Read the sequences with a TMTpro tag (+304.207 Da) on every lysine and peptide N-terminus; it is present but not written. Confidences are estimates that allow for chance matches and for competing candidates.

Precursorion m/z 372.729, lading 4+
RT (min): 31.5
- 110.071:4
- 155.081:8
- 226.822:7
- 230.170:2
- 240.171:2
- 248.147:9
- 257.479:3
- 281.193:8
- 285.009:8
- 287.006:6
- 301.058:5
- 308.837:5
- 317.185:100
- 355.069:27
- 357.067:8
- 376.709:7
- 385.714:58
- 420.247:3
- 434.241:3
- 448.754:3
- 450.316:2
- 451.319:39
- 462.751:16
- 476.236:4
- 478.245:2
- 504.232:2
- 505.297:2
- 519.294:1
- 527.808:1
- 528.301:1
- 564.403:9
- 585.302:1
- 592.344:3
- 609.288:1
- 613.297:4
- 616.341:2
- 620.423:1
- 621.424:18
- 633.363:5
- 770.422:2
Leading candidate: RGDHPGIK, 99%
Modifications: only the fixed ones
Molecular formula: C53[13C]14H112N16[15N]4O17
Calculated monoisotopic mass: 1486.8865 Da
Share of listed intensity explained: 71%
Bonds covered: 5 of 7
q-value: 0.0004
Protein's organism: Bdellovibrio bacteriovorus
Order taken from the database: R1-D3
Labelled peaks: Imm-H (110.071), int. PG (155.081), b4^3+ (257.479), b6^3+ (308.837), b3^2+ (317.185), b4-18^2+ (376.709), b4^2+ (385.714), b5^2+ (434.241), y1 (451.319), b6^2+ (462.751), b7^2+ (519.294), y2 (564.403), b3-17 (616.341), y3 (621.424), b3 (633.363), b4 (770.422)

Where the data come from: The origin of the sample is Bdellovibrio bacteriovorus HD100. Sample details: strain: HD100 and K-12 MG1655; material: cell pellet; genotype: wild type; medium: Ca/HEPES buffer. Digested with trypsin. Recorded on Orbitrap Fusion Lumos.